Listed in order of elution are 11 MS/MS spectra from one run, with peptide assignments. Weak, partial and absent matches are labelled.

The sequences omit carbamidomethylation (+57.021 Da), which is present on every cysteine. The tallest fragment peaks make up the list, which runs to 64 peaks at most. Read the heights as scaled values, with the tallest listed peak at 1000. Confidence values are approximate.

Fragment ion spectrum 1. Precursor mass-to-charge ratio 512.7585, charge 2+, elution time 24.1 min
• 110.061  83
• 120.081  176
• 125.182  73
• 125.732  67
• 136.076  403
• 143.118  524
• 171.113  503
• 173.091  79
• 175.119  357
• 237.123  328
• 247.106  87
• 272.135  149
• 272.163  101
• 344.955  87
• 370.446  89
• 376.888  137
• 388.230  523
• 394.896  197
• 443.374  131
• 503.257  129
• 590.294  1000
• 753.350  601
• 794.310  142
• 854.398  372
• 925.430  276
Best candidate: VATYSDVNR 0.99
Mass error: +3.8 ppm; Explained intensity: 76%
Explained peaks: {"136.076": "Y immonium", "143.118": "a2+", "171.113": "b2+", "173.091": "AT internal", "175.119": "y1+", "272.135": "y2-NH3+", "272.163": "b3+", "388.230": "y3+", "503.257": "y4+", "590.294": "y5+", "753.350": "y6+", "854.398": "y7+", "925.430": "y8+"}

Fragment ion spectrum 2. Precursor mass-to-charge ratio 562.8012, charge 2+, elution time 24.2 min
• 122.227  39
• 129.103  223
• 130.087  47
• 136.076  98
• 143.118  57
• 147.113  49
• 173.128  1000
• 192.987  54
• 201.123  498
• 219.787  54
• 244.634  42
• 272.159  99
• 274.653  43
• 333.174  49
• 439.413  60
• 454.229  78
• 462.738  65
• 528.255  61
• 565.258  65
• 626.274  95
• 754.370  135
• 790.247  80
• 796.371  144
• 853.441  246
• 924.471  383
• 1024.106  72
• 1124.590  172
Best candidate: SLAVGDKVGEK with a sodium ion in place of a proton (+21.982 Da); the site is not settled 0.90
Explained peaks: {"129.103": "y1-H2O+", "130.087": "y1-NH3+", "147.113": "y1+", "173.128": "a2+", "201.123": "b2+", "272.159": "b3+", "333.174": "y3+", "454.229": "y9-NH3++", "462.738": "y9++", "565.258": "b6+", "754.370": "y7+", "853.441": "y8+", "924.471": "y9+", "1124.590": "parent+"}

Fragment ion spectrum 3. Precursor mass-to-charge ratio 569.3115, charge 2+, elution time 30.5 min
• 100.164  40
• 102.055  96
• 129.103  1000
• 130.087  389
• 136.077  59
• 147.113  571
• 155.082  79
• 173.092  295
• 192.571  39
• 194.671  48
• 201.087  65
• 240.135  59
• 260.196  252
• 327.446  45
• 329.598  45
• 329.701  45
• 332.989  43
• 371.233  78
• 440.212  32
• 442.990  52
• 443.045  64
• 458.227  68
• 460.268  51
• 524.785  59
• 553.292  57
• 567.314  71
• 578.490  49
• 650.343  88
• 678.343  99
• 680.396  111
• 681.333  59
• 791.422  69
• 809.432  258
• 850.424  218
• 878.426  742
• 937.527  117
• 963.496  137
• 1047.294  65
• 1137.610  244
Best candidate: AEKELGVEIK, carrying a sodium ion in place of a proton (+21.982 Da) at an undetermined site 0.90
Explained peaks: {"102.055": "E immonium", "129.103": "y1-H2O+", "130.087": "y1-NH3+", "147.113": "y1+", "173.092": "a2+", "201.087": "b2+", "260.196": "y2+", "440.212": "b4-H2O+", "458.227": "b4+", "460.268": "y8-H2O++", "524.785": "y9-H2O++", "553.292": "b5-H2O+", "567.314": "y5+", "680.396": "y6+", "791.422": "y7-H2O+", "809.432": "y7+", "850.424": "a8+", "878.426": "b8+", "937.527": "y8+", "1137.610": "parent+"}

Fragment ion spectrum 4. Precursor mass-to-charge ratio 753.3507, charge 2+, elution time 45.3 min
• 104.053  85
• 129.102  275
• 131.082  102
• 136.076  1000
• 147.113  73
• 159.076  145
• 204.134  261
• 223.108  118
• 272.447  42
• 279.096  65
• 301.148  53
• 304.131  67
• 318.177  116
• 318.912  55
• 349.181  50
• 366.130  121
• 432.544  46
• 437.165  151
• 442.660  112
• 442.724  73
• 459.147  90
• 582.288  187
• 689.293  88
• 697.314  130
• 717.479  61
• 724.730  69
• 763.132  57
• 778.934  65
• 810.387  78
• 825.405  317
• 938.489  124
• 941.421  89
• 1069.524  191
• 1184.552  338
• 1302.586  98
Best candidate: ASYDMIKDELNGK, carrying a sodium ion in place of a proton (+21.982 Da) at an undetermined site 0.90
Explained peaks: {"104.053": "M immonium", "129.102": "y1-H2O+", "131.082": "a2+", "136.076": "Y immonium", "147.113": "y1+", "159.076": "b2+", "204.134": "y2+", "279.096": "YD internal", "301.148": "y3-NH3+", "304.131": "b3-H2O+", "318.177": "y3+", "366.130": "SYD internal", "437.165": "b4+", "582.288": "y5+", "697.314": "y6+", "825.405": "y7+", "938.489": "y8+", "1069.524": "y9+", "1184.552": "y10+"}

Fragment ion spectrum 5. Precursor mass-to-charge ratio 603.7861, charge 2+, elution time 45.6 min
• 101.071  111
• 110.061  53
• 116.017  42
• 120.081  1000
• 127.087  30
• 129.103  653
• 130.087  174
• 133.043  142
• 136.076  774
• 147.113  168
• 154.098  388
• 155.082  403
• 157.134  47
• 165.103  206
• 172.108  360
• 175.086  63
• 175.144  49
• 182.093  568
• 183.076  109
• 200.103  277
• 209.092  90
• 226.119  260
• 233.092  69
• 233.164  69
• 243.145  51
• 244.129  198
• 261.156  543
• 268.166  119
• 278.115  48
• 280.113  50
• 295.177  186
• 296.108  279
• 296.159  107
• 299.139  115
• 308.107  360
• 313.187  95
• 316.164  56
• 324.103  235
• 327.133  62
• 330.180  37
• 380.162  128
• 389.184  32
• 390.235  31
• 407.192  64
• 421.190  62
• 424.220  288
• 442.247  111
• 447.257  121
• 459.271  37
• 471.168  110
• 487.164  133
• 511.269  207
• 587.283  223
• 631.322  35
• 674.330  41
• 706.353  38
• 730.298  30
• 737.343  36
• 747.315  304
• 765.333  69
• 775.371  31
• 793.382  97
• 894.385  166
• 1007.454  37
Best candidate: QAIFCYYNK 0.99
Mass error: +3.1 ppm; Explained intensity: 74%
Explained peaks: {"101.071": "a1+", "120.081": "F immonium", "129.103": "y1-H2O+", "130.087": "y1-NH3+", "133.043": "C(cam) immonium", "136.076": "Y immonium", "147.113": "y1+", "172.108": "a2+", "182.093": "b2-H2O+", "183.076": "b2-NH3+", "200.103": "b2+", "243.145": "y2-H2O+", "244.129": "y2-NH3+", "261.156": "y2+", "278.115": "YN internal", "280.113": "FC-CO internal", "295.177": "b3-H2O+", "296.108": "CY-CO internal", "296.159": "b3-NH3+", "299.139": "YY-CO internal", "308.107": "FC internal", "313.187": "b3+", "324.103": "CY internal", "327.133": "YY internal", "407.192": "y3-NH3+", "421.190": "IFC internal", "424.220": "y3+", "442.247": "b4-H2O+", "471.168": "FCY internal", "487.164": "CYY internal", "587.283": "y4+", "747.315": "y5+", "765.333": "b6-H2O+", "894.385": "y6+"}

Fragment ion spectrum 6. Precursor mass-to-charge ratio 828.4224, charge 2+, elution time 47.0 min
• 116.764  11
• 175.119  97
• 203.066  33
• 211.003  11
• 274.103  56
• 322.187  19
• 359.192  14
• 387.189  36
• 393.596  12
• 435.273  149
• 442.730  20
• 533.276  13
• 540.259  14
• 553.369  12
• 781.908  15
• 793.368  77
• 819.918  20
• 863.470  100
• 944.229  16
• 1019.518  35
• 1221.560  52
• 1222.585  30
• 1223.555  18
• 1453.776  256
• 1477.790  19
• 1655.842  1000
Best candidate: SDAIVVADKQGDLFR and a sodium ion in place of a proton (+21.982 Da), position not fixed by the fragments 0.90
Explained peaks: {"175.119": "y1+", "203.066": "b2+", "274.103": "b3+", "322.187": "y2+", "359.192": "a4+", "387.189": "b4+", "435.273": "y3+", "533.276": "y4-NH3+", "793.368": "b8+", "819.918": "parent-NH3++", "863.470": "y7+", "1221.560": "b12+", "1453.776": "y13+", "1655.842": "parent+"}

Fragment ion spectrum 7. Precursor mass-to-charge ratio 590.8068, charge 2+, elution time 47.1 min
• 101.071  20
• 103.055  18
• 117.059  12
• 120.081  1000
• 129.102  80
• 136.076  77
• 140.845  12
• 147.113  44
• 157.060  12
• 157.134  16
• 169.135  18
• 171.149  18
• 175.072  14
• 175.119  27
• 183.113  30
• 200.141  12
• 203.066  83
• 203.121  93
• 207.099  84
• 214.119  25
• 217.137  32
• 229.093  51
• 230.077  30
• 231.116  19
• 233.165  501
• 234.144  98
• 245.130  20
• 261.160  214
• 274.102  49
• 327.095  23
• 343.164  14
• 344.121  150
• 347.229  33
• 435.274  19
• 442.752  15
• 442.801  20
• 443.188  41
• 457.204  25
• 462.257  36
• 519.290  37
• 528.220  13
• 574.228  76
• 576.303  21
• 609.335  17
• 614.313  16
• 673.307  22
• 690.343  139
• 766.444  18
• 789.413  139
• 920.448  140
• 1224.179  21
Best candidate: FLMVNNDISK 0.99
Mass error: +2.8 ppm; Explained intensity: 78%
Explained peaks: {"120.081": "F immonium", "129.102": "y1-H2O+", "147.113": "y1+", "203.121": "MV-CO internal", "214.119": "VN internal", "229.093": "NN internal", "230.077": "ND internal", "231.116": "MV internal", "233.165": "a2+", "234.144": "y2+", "261.160": "b2+", "343.164": "NDI internal", "344.121": "NND internal", "347.229": "y3+", "443.188": "VNND internal", "457.204": "NNDI internal", "462.257": "y4+", "576.303": "y5+", "673.307": "y6-NH3+", "690.343": "y6+", "789.413": "y7+", "920.448": "y8+"}

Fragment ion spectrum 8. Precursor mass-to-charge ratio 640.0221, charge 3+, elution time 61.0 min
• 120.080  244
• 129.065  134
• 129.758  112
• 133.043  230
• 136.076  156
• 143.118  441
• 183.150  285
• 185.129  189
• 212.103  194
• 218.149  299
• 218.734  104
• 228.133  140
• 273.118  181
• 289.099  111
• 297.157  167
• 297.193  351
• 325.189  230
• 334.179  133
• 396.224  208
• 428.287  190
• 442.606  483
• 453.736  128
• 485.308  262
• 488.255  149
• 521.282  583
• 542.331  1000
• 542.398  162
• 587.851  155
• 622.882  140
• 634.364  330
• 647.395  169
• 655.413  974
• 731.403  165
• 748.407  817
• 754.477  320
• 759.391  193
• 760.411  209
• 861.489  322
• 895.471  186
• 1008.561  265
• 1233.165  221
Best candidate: IASATYGLVAGCVIGGPIAK 0.90
Mass error: +2.7 ppm; Explained intensity: 39%
Explained peaks: {"133.043": "C(cam) immonium", "136.076": "Y immonium", "185.129": "b2+", "212.103": "GGP internal", "218.149": "y2+", "228.133": "VAG internal", "289.099": "AGC internal", "325.189": "b4-H2O+", "334.179": "YGL internal", "428.287": "y4+", "485.308": "y5+", "542.331": "y6+", "655.413": "y7+", "754.477": "y8+"}

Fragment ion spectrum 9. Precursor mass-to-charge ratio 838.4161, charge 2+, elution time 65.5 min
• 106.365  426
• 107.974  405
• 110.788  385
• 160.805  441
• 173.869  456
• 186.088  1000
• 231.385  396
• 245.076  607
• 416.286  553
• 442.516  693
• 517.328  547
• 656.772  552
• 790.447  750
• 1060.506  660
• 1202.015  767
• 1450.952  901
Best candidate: ANDEEVLDSWTGIVK 0.90
Mass error: +4.5 ppm; Explained intensity: 30%
Explained peaks: {"186.088": "b2+", "416.286": "y4+", "517.328": "y5+", "790.447": "y7+"}

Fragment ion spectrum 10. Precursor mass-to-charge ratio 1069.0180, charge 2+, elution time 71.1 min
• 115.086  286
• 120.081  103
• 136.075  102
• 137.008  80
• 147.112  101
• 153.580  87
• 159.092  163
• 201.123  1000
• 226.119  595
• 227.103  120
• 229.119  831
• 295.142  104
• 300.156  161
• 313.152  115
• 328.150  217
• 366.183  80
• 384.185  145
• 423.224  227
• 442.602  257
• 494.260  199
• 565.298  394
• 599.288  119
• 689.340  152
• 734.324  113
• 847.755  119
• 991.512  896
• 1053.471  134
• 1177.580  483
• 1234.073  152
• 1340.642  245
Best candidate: DLANPQSAYWPETVAAFEK 0.99
Mass error: +2.4 ppm; Explained intensity: 80%
Explained peaks: {"120.081": "F immonium", "136.075": "Y immonium", "147.112": "y1+", "159.092": "W immonium", "201.123": "a2+", "226.119": "PQ internal", "227.103": "PE internal", "229.119": "b2+", "295.142": "PQS-H2O internal", "300.156": "b3+", "313.152": "PQS internal", "328.150": "PET internal", "384.185": "PQSA internal", "423.224": "y3+", "494.260": "y4+", "565.298": "y5+", "991.512": "y9+", "1177.580": "y10+", "1340.642": "y11+"}

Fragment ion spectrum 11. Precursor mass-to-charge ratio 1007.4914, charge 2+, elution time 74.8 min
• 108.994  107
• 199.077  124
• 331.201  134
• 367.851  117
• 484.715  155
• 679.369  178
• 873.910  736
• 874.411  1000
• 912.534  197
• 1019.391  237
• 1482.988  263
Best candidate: VEAAQ[+0.9840]FVEKHGDQVCPAK 0.35; else VEAAQFVEKHGDQ[+0.9840]VCPAK 0.05
Explained peaks under the best match: {"874.411": "y8+"}

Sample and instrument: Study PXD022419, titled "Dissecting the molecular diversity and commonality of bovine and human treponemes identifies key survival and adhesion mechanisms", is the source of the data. Conditions of this sample: material: cell pellet. Digestion of the proteins employed trypsin. Analysis was carried out on Q Exactive.